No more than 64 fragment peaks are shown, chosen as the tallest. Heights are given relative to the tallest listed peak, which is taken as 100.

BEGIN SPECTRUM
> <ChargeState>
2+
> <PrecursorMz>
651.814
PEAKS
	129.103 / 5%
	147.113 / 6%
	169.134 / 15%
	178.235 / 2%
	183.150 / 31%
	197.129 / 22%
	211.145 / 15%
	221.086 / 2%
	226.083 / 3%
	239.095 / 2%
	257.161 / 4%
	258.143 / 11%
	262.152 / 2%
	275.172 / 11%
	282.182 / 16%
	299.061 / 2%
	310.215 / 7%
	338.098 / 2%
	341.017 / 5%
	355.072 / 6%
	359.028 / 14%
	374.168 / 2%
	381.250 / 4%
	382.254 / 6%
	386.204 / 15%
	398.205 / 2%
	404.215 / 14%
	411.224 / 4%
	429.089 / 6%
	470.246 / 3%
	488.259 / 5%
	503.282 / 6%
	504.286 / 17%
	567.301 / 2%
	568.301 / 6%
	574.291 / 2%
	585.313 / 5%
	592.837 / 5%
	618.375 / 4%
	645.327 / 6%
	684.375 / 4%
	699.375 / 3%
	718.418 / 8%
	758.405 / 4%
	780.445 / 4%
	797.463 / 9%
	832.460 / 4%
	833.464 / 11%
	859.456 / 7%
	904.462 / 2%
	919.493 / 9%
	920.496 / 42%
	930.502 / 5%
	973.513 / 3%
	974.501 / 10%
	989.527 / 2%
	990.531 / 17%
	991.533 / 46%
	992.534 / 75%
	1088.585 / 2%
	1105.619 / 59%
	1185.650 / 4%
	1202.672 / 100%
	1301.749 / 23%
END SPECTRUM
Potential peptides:
  ENEATIAYYTK	highly likely, 90%
Modifications: none
Matched intensity: 6%
Backbone bonds with an ion: 7 of 10
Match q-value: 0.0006
Observed mass: 1301.613 Da
Residues the ladder does not order: E1-E3, Y9-T10
Assigned peaks:
m/z 129.103: y1-H2O
m/z 147.113: y1
m/z 226.083: b2-H2O
m/z 411.224: y3
m/z 574.291: y4
m/z 645.327: y5
m/z 758.405: y6
m/z 859.456: y7
m/z 930.502: y8

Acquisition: Species in the dataset: Spodoptera frugiperda and Trichoplusia ni. Sample conditions: strain: High Five; material: cells; extract: tryptic peptides, high pH reversed-phase prefractionated; method: MaxQuant Andromeda peak list, HCD FTMS. Proteolytic enzyme: trypsin. These are deconvoluted peaks, so an ion of higher charge, the precursor included, can appear at its 1+ m/z.